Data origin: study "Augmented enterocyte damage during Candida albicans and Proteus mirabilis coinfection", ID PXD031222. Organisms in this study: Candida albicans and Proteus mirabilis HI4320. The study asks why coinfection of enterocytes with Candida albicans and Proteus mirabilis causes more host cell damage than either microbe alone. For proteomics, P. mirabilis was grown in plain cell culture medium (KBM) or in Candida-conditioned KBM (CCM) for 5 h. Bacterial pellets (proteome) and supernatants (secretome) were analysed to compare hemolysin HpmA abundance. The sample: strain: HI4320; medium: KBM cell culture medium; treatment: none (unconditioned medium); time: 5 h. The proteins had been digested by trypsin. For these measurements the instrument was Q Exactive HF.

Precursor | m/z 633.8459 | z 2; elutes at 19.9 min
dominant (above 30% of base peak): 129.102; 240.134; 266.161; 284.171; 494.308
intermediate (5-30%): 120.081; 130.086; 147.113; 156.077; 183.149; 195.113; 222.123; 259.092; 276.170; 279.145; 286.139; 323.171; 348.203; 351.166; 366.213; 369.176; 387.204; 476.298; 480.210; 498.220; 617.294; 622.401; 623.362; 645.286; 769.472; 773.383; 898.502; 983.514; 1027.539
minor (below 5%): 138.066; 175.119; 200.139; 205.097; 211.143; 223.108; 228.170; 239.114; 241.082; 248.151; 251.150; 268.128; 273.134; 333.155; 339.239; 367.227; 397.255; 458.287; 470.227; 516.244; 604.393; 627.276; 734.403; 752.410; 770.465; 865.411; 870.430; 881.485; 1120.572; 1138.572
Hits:
1. (pyro)-QKEEFKPIHK (99%)
Monoisotopic mass: 1265.6768 Da | Precursor mass error: +0.3 ppm | Bond coverage: 8 of 9 | Protein match: Cysteine--tRNA ligase (cysS, B4F1M6) | Location: 11-20 | Taxon: Proteus mirabilis | Observed mass: 1265.677 Da | Residues whose order the peaks leave open: Q1-K2
Interpreted peaks:
m/z 147.113: y1
m/z 284.171: y2
m/z 397.255: y3
m/z 494.308: y4
m/z 622.401: y5
m/z 769.472: y6
m/z 898.502: y7
m/z 240.134: b2
m/z 369.176: b3
m/z 498.220: b4
m/z 645.286: b5
m/z 773.383: b6
m/z 870.430: b7
m/z 983.514: b8
m/z 1120.572: b9
m/z 129.102: y1-H2O
m/z 130.086: y1-NH3
m/z 266.161: y2-H2O
m/z 476.298: y4-H2O
m/z 881.485: y7-NH3
m/z 222.123: b2-H2O
m/z 223.108: b2-NH3
m/z 351.166: b3-H2O
m/z 480.210: b4-H2O
m/z 627.276: b5-H2O
m/z 470.227: a4
m/z 617.294: a5
m/z 183.149: int PI-CO
m/z 211.143: int PI
m/z 241.082: int EE-H2O
m/z 251.150: int IH
m/z 259.092: int EE
m/z 276.170: int FK
m/z 339.239: int KPI
m/z 348.203: int PIH
m/z 120.081: immonium F